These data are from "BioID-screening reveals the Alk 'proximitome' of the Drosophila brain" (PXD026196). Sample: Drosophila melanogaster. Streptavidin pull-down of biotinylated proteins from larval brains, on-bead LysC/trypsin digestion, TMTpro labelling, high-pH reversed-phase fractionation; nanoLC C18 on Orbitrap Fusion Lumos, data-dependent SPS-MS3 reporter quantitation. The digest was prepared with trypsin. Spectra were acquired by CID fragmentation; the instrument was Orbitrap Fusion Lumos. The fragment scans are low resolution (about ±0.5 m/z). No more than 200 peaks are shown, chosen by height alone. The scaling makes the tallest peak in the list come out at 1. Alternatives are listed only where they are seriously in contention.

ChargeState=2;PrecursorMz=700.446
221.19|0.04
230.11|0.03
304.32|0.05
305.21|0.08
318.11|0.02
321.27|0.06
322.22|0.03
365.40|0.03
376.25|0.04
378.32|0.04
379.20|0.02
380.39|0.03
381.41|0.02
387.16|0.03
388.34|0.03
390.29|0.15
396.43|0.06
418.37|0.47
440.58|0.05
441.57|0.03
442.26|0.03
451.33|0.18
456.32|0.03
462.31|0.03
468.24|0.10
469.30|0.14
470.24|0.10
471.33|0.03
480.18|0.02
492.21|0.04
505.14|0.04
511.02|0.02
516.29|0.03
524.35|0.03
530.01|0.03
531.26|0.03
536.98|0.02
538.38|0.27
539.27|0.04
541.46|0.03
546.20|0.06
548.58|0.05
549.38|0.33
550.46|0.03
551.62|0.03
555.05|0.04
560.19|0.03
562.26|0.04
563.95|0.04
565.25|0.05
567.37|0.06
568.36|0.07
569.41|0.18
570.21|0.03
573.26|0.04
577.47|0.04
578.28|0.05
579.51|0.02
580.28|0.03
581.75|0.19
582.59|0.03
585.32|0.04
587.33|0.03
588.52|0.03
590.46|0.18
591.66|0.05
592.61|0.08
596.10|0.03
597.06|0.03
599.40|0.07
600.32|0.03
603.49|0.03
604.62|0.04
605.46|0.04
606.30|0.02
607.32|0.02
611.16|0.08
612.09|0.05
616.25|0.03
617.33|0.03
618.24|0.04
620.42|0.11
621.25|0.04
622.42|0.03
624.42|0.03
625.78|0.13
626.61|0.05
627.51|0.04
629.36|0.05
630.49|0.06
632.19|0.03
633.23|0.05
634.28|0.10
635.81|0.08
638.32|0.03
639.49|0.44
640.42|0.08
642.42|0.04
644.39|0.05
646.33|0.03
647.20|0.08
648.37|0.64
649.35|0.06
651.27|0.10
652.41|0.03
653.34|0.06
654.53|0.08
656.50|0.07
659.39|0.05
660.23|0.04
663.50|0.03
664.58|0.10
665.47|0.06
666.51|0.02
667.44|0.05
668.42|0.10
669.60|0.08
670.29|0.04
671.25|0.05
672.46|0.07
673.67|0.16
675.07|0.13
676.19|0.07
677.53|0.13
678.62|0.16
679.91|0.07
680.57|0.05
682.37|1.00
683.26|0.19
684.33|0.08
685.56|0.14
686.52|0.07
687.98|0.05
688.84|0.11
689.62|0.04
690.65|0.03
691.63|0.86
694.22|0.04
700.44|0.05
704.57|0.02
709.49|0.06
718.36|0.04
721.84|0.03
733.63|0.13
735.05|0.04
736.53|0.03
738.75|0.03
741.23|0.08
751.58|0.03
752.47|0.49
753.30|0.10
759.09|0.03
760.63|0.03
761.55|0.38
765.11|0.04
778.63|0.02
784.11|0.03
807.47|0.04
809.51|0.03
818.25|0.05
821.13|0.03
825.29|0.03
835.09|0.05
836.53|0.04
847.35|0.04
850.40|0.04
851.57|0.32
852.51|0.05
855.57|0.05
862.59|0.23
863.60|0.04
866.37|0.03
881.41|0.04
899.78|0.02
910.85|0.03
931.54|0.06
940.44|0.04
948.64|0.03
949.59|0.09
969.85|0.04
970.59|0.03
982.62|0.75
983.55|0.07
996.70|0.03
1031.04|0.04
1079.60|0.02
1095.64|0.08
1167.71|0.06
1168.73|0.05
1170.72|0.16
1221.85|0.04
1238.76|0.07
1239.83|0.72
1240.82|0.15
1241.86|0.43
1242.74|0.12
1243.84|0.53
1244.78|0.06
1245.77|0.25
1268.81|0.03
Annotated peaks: y1+ +K[TMTpro] at 451.33; y2+ +S at 538.38; y3+ +T at 639.49; y4+ +I at 752.47; y5+ +V at 851.57; y6+ +M at 982.62; b1+ +[TMTpro]-I at 418.37; b2+ +M at 549.38; b3+ +V at 648.37; b4+ +I at 761.55; b5+ +T at 862.59; b6+ +S at 949.59; a1+ at 390.29; a3+ at 620.42; prec-H2O++ at 691.63; y2+ iso1 at 539.27; b2+ iso1 at 550.46; y3+ iso1 at 640.42; b3+ iso1 at 649.35; y4+ iso1 at 753.30; y5+ iso1 at 852.51; b5+ iso1 at 863.60; y6+ iso1 at 983.55
Candidates, best first:
- [TMTpro]-IMVITSK[TMTpro] (confidence 98%)
Modifications: a TMTpro tag on the N-terminus and a TMTpro tag on K7; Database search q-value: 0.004; Taxon: Drosophila melanogaster